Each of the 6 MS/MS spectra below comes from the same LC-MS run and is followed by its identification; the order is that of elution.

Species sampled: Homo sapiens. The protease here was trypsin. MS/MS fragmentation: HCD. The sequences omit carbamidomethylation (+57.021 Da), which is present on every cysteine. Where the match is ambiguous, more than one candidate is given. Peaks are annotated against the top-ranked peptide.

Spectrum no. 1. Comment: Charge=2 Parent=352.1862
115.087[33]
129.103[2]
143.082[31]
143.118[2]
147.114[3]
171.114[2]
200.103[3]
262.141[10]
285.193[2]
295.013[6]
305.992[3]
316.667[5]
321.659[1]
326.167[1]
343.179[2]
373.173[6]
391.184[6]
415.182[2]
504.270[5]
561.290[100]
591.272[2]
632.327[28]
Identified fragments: 147.114: y1, 262.141: y2, 391.184: y3, 504.270: y4, 561.290: y5, 632.327: y6, 316.667: y6^2, 143.082: b2, 200.103: b3, 129.103: y1-H2O, 373.173: y3-H2O, 115.087: a2, 343.179: precursor-H2O^2, 143.118: int(GL-CO), 171.114: int(GL), 415.182: int(GLED)
Best match: AAGLEDK (0.99)
Chemical formula: C29H50N8O12
Share of listed intensity explained: 94%
Organism: Homo sapiens
Neutral mass: 702.358 Da
Residues the ladder does not order: none

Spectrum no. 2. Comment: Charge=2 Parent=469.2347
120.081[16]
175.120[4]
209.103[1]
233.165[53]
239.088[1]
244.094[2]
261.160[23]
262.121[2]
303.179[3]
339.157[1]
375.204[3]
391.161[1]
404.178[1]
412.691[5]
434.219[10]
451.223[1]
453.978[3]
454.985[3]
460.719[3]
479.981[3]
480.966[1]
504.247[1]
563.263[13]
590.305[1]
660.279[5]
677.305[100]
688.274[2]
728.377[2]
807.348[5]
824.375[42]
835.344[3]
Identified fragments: 175.120: y1, 303.179: y2, 434.219: y3, 563.263: y4, 677.305: y5, 339.157: y5^2, 824.375: y6, 412.691: y6^2, 261.160: b2, 375.204: b3, 504.247: b4, 660.279: y5-NH3, 807.348: y6-NH3, 404.178: y6-NH3^2, 233.165: a2, 460.719: precursor-NH3^2, 244.094: int(NE), 262.121: int(FN), 391.161: int(FNE), 120.081: immonium F
Best match: IFNEMQR (0.99)
Chemical formula: C40H64N12O12S
Share of listed intensity explained: 93%
Organism: Homo sapiens
Neutral mass: 936.455 Da
Residues the ladder does not order: none

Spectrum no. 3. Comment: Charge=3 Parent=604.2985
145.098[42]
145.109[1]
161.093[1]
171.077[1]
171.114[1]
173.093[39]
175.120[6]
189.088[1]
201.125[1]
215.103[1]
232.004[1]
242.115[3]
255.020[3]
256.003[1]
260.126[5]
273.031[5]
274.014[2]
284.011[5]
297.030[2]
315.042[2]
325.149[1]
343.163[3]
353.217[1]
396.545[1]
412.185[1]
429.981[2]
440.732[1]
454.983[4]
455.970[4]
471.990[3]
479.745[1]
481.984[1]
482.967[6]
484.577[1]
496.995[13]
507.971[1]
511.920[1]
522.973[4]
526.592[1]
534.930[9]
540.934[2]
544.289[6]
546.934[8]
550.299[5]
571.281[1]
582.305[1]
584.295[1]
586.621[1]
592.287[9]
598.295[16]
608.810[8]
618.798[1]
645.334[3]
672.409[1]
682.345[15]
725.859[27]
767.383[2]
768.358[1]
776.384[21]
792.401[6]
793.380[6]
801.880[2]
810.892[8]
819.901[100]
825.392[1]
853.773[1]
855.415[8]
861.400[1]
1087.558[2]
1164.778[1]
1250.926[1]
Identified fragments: 175.120: y1, 550.299: y4, 1087.558: y9, 544.289: y9^2, 608.810: y10^2, 682.345: y11^2, 725.859: y12^2, 776.384: y13^2, 819.901: y14^2, 546.934: y14^3, 855.415: y15^2, 173.093: b2, 260.126: b3, 767.383: y13-H2O^2, 810.892: y14-H2O^2, 242.115: b3-H2O, 343.163: b4-H2O, 145.098: a2, 598.295: precursor-H2O^3, 161.093: int(ST-CO), 171.077: int(ST-H2O), 189.088: int(ST)
Best match: TASTSFEASNHKFLDR (0.99)
Chemical formula: C78H119N23O27
Share of listed intensity explained: 72%
Organism: Homo sapiens
Neutral mass: 1809.874 Da
Residues the ladder does not order: A8-K12, F13-D15

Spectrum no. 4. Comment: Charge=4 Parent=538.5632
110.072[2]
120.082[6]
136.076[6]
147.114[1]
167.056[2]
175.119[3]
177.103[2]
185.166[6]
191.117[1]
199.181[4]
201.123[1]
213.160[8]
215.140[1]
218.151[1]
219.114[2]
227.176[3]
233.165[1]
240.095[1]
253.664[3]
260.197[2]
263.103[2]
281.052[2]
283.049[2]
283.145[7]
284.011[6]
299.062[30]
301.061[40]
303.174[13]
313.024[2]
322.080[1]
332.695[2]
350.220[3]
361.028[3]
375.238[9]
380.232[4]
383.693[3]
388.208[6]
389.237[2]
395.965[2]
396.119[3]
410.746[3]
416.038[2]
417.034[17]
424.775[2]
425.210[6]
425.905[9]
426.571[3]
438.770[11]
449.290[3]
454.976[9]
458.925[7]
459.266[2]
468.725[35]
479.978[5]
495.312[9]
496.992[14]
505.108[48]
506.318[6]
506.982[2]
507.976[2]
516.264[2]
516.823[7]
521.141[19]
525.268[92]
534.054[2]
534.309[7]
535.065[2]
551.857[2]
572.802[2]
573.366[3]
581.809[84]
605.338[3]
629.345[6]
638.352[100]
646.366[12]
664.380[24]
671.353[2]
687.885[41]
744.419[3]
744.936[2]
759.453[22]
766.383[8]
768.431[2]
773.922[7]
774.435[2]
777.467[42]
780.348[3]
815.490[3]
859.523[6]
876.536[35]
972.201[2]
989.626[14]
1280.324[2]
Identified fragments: 175.119: y1, 605.338: y4, 303.174: y4^2, 425.210: y6^2, 468.725: y7^2, 525.268: y8^2, 581.809: y9^2, 388.208: y9^3, 638.352: y10^2, 425.905: y10^3, 687.885: y11^2, 458.925: y11^3, 744.419: y12^2, 213.160: b2, 350.220: b3, 449.290: b4, 506.318: b5, 664.380: b7, 332.695: b7^2, 777.467: b8, 389.237: b8^2, 876.536: b9, 438.770: b9^2, 989.626: b10, 495.312: b10^2, 551.857: b11^2, 516.264: y8-H2O^2, 572.802: y9-H2O^2, 629.345: y10-H2O^2, 646.366: b7-H2O, 759.453: b8-H2O, 380.232: b8-H2O^2, 185.166: a2, 534.054: precursor-H2O^4, 534.309: precursor-NH3^4, 199.181: int(LL-CO), 201.123: int(LS), 215.140: int(TI), 227.176: int(LL), 110.072: immonium H
Best match: VLHVGGTIVLLLSEDHHRR (0.99)
Chemical formula: C95H159N31O26
Share of listed intensity explained: 67%
Organism: Homo sapiens
Neutral mass: 2150.224 Da
Residues the ladder does not order: V1-L2, G6-T7, E14-D15, H16-R18

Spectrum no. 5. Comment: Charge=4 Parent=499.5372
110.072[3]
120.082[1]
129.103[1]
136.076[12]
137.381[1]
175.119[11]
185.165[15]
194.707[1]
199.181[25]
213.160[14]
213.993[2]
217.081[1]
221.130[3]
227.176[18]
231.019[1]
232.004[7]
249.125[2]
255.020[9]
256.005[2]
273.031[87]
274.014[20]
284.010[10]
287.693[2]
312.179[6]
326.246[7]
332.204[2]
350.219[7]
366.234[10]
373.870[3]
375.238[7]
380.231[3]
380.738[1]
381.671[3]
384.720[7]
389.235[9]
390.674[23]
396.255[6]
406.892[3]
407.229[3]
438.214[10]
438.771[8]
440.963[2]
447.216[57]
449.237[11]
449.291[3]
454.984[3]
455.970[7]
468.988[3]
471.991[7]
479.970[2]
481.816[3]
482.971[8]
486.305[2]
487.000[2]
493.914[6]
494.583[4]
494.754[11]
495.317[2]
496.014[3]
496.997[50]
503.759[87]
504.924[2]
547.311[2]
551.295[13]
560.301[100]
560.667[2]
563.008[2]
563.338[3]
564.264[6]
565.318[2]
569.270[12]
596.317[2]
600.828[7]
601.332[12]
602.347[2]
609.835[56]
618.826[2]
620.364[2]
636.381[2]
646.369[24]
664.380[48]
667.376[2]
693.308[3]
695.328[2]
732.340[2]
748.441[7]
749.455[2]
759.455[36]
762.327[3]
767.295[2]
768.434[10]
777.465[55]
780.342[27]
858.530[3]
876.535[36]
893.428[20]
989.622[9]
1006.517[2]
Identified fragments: 175.119: y1, 312.179: y2, 449.237: y3, 564.264: y4, 693.308: y5, 780.342: y6, 390.674: y6^2, 893.428: y7, 447.216: y7^2, 1006.517: y8, 503.759: y8^2, 560.301: y9^2, 373.870: y9^3, 609.835: y10^2, 406.892: y10^3, 213.160: b2, 350.219: b3, 449.291: b4, 563.338: b6, 664.380: b7, 777.465: b8, 389.235: b8^2, 876.535: b9, 438.771: b9^2, 989.622: b10, 495.317: b10^2, 762.327: y6-H2O, 381.671: y6-H2O^2, 438.214: y7-H2O^2, 494.754: y8-H2O^2, 551.295: y9-H2O^2, 600.828: y10-H2O^2, 646.369: b7-H2O, 759.455: b8-H2O, 380.231: b8-H2O^2, 858.530: b9-H2O, 486.305: b10-H2O^2, 185.165: a2, 636.381: a7, 199.181: int(LL-CO), 217.081: int(SE), 227.176: int(LL), 326.246: int(IVL), 110.072: immonium H, 407.229: y10^3 M+1
Best match: VLHVGGTIVLLLSEDHHR (0.99)
Chemical formula: C89H147N27O25
Share of listed intensity explained: 69%
Organism: Homo sapiens
Neutral mass: 1994.120 Da
Residues the ladder does not order: V1-L2

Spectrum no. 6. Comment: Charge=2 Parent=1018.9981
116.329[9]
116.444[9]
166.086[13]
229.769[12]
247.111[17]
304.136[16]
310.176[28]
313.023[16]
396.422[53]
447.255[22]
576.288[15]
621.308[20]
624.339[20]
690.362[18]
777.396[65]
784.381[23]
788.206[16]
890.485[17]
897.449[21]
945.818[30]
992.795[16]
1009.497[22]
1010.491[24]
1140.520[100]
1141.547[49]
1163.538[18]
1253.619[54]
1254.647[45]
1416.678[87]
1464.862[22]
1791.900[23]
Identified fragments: 310.176: y2, 624.339: y5, 1009.497: y9, 1140.520: y10, 1253.619: y11, 1416.678: y12, 247.111: b2, 304.136: b3, 621.308: b6, 784.381: b7, 897.449: b8, 1010.491: precursor-NH3^2
Best match: VM[+15.9949]GFGLYLMDGNVSNIYK (0.90)
Chemical formula: C92H141N21O27S2
Share of listed intensity explained: 48%
Organism: Homo sapiens
Neutral mass: 2035.982 Da
Residues the ladder does not order: V1-M2, F4-L6, D10-V13, S14-I16, Y17-K18